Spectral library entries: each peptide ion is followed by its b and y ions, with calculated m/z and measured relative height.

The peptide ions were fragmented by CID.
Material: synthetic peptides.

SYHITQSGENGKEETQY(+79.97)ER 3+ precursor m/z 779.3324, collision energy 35
251.103 : 22 <b2+>
388.162 : 230 <b3+>
388.652 : 33 <y5++>
501.246 : 143 <b4+>
502.228 : 33 <b9++>
517.695 : 11 <y7++>
547.191 : 66 <y3+>
581.742 : 33 <y8++>
602.293 : 66 <b5+>
610.253 : 44 <y9++>
651.807 : 22 <b12++>
667.275 : 88 <y10++>
675.250 : 33 <y4+>
716.329 : 66 <b13++>
730.352 : 110 <b6+>
731.796 : 33 <y11++>
760.307 : 143 <y12++>
803.823 : 165 <y13++>
817.384 : 33 <b7+>
831.374 : 22 <b15++>
867.852 : 11 <y14++>
874.405 : 11 <b8+>
895.403 : 22 <b16++>
905.340 : 55 <y6+>
918.376 : 999 <y15++>
974.918 : 681 <y16++>
1003.448 : 44 <b9+>
1016.918 : 33 <b17++>
1034.383 : 99 <y7+>
1043.447 : 154 <y17++>
1081.439 : 44 <b18++>
1117.491 : 22 <b10+>
1162.478 : 11 <y8+>
1174.512 : 22 <b11+>
1219.499 : 11 <y9+>

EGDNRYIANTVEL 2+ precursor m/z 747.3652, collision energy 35
261.145 : 80 <y2+>
360.213 : 20 <y3+>
368.156 : 20 <b6++>
461.261 : 40 <y4+>
517.239 : 20 <b9++>
539.798 : 50 <y9++>
567.762 : 220 <b10++>
572.242 : 30 <b5+>
575.304 : 70 <y5+>
596.820 : 30 <y10++>
617.297 : 200 <b11++>
646.341 : 190 <y6+>
654.333 : 50 <y11++>
681.818 : 999 <b12++>
682.844 : 440 <y12++>
735.306 : 70 <b6+>
759.425 : 30 <y7+>
848.390 : 270 <b7+>
919.427 : 140 <b8+>
922.488 : 30 <y8+>
1033.470 : 160 <b9+>
1078.589 : 20 <y9+>
1134.517 : 100 <b10+>
1192.632 : 30 <y10+>
1233.586 : 509 <b11+>

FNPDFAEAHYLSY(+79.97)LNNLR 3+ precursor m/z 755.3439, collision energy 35
262.119 : 60 <b2+>
480.221 : 10 <y7++>
516.289 : 20 <y4+>
653.299 : 10 <b11++>
722.343 : 20 <y11++>
786.864 : 10 <y12++>
822.383 : 50 <y13++>
895.917 : 20 <y14++>
953.430 : 20 <y15++>
959.435 : 20 <y7+>
1001.957 : 999 <y16++>
1058.978 : 10 <y17++>

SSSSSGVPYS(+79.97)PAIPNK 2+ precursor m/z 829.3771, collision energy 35
261.156 : 10 <y2+>
358.208 : 509 <y3+>
471.293 : 30 <y4+>
493.189 : 20 <b6+>
592.257 : 140 <b7+>
611.797 : 30 <y11++>
639.382 : 60 <y6+>
655.313 : 10 <y12++>
698.829 : 20 <y13++>
742.345 : 20 <y14++>
785.861 : 20 <y15++>
806.381 : 90 <y7+>
852.373 : 30 <b9+>
969.444 : 40 <y8+>
1066.497 : 999 <y9+>
1116.425 : 10 <b11+>
1165.565 : 20 <y10+>
1187.462 : 10 <b12+>
1222.587 : 30 <y11+>
1300.546 : 509 <b13+>
1309.619 : 10 <y12+>

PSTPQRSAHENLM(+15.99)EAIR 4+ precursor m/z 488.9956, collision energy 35
175.119 : 107 <y1+>
185.092 : 54 <b2+>
286.140 : 107 <b3+>
288.203 : 89 <y2+>
318.163 : 107 <y5++>
321.498 : 36 <b9+++>
359.240 : 303 <y3+>
364.512 : 125 <b10+++>
374.705 : 178 <y6++>
402.527 : 999 <b11+++>
429.543 : 18 <y11+++>
440.221 : 660 <b12+++>
481.744 : 250 <b9++>
511.251 : 54 <b5+>
524.263 : 18 <y13+++>
532.247 : 161 <b14+++>
546.265 : 89 <b10++>
555.927 : 71 <b15+++>
556.614 : 375 <y14+++>
564.777 : 18 <y9++>
590.297 : 642 <y15+++>
593.621 : 36 <b16+++>
603.286 : 392 <b11++>
619.307 : 856 <y16+++>
635.318 : 392 <y5+>
659.829 : 285 <b12++>
733.346 : 54 <b13++>
748.402 : 125 <y6+>
797.868 : 36 <b14++>
825.421 : 54 <b8+>
833.386 : 71 <b15++>
834.418 : 89 <y14++>
862.445 : 36 <y7+>

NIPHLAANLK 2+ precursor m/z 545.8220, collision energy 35
228.134 : 40 <b2+>
383.732 : 20 <y7++>
432.259 : 999 <y8++>
488.801 : 10 <y9++>
516.314 : 30 <y5+>
629.398 : 50 <y6+>
766.457 : 10 <y7+>
863.510 : 390 <y8+>

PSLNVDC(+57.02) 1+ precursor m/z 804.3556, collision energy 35
294.075 : 90 <y2+>
298.176 : 40 <b3+>
393.144 : 30 <y3+>
412.219 : 260 <b4+>
507.187 : 80 <y4+>
511.287 : 619 <b5+>
620.271 : 100 <y5+>
626.314 : 999 <b6+>
707.303 : 30 <y6+>

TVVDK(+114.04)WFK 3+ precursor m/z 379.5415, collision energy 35
147.113 : 10 <y1+>
201.123 : 120 <b2+>
294.181 : 20 <y2+>
361.703 : 40 <y4++>
419.216 : 20 <y5++>
468.751 : 999 <y6++>
480.261 : 20 <y3+>
518.285 : 20 <y7++>
722.398 : 10 <y4+>

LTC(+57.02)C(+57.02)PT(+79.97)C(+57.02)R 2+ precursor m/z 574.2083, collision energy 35
175.119 : 20 <y1+>
215.139 : 90 <b2+>
335.150 : 190 <y2+>
375.170 : 70 <b3+>
387.127 : 10 <y5++>
467.142 : 999 <y6++>
516.164 : 490 <y3+>
517.666 : 330 <y7++>
535.200 : 330 <b4+>
613.216 : 400 <y4+>
632.253 : 20 <b5+>
773.247 : 190 <y5+>
813.267 : 20 <b6+>
933.278 : 180 <y6+>
973.298 : 10 <b7+>
1034.325 : 20 <y7+>

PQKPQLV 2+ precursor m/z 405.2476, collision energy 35
226.119 : 515 <b2+>
231.170 : 197 <y2+>
290.166 : 30 <b5++>
346.708 : 999 <b6++>
354.214 : 151 <b3+>
356.721 : 106 <y6++>
359.229 : 30 <y3+>
451.266 : 15 <b4+>
456.282 : 227 <y4+>
579.325 : 272 <b5+>
584.377 : 666 <y5+>
692.409 : 61 <b6+>
712.435 : 257 <y6+>

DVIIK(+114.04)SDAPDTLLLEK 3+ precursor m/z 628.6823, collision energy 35
215.103 : 90 <b2+>
328.187 : 120 <b3+>
342.208 : 10 <b5++>
358.731 : 10 <y6++>
389.239 : 20 <y3+>
416.245 : 10 <y7++>
441.271 : 60 <b4+>
443.237 : 10 <b7++>
464.771 : 220 <y8++>
478.756 : 20 <b8++>
500.290 : 60 <y9++>
502.324 : 20 <y4+>
527.282 : 20 <b9++>
557.803 : 190 <y10++>
584.796 : 20 <b10++>
601.319 : 190 <y11++>
615.408 : 40 <y5+>
683.409 : 60 <b5+>
691.862 : 10 <b12++>
716.455 : 10 <y6+>
722.388 : 370 <y12++>
748.404 : 20 <b13++>
770.441 : 40 <b6+>
778.930 : 400 <y13++>
804.946 : 10 <b14++>
831.482 : 20 <y7+>
835.472 : 999 <y14++>
869.467 : 10 <b15++>
885.468 : 30 <b7+>
928.535 : 50 <y8+>
956.505 : 60 <b8+>

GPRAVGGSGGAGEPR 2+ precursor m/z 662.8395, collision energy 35
272.172 : 519 <y2+>
311.183 : 30 <b3+>
365.678 : 20 <y8++>
481.288 : 20 <b5+>
538.310 : 10 <b6+>
586.294 : 30 <y6+>
634.329 : 20 <y14++>
643.316 : 30 <y7+>
730.348 : 20 <y8+>
787.369 : 50 <y9+>
796.406 : 20 <b10+>
844.391 : 170 <y10+>
867.443 : 30 <b11+>
924.465 : 40 <b12+>
943.459 : 80 <y11+>
1014.496 : 120 <y12+>
1053.507 : 999 <b13+>
1150.560 : 20 <b14+>

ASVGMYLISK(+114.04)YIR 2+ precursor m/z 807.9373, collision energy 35
288.203 : 70 <y2+>
315.166 : 20 <b4+>
446.207 : 30 <b5+>
451.266 : 290 <y3+>
503.806 : 20 <y7++>
585.338 : 30 <y8++>
609.270 : 30 <b6+>
650.858 : 50 <y9++>
679.368 : 200 <y10++>
693.404 : 310 <y4+>
722.354 : 80 <b7+>
728.903 : 220 <y11++>
772.419 : 30 <y12++>
780.436 : 999 <y5+>
835.438 : 70 <b8+>
893.520 : 729 <y6+>
922.470 : 30 <b9+>
1006.604 : 519 <y7+>
1164.608 : 120 <b10+>
1169.668 : 410 <y8+>
1300.708 : 50 <y9+>
1327.672 : 70 <b11+>
1357.730 : 70 <y10+>
1440.755 : 150 <b12+>

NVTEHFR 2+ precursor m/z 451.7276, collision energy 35
175.119 : 30 <y1+>
214.119 : 250 <b2+>
315.166 : 40 <b3+>
322.187 : 140 <y2+>
345.172 : 400 <y5++>
394.706 : 180 <y6++>
459.246 : 210 <y3+>
581.268 : 60 <b5+>
588.289 : 280 <y4+>
689.337 : 999 <y5+>
728.336 : 30 <b6+>